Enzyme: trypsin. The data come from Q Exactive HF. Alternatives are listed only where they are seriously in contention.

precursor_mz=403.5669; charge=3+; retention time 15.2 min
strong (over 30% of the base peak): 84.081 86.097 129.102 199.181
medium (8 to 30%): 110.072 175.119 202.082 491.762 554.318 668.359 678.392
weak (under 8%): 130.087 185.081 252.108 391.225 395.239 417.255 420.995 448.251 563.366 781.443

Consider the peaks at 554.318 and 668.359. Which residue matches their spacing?
The step is 114.041; asparagine (N) has residue mass 114.043 and matches it.

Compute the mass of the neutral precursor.
From (m/z − 1.00728) × 3 we get 1207.679 Da.

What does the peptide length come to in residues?
Residues: 10.

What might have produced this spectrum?
1. LLSNINHNKR: 0.99

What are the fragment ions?
K-NH3 immonium = 84.081, L/I immonium = 86.097, H immonium = 110.072, y1 = 175.119, a2 = 199.181, int SN = 202.082, int NH = 252.108, y6++ = 391.225, y3 = 417.255, y7++ = 448.251, y8++ = 491.762, y4 = 554.318, y5 = 668.359, y6 = 781.443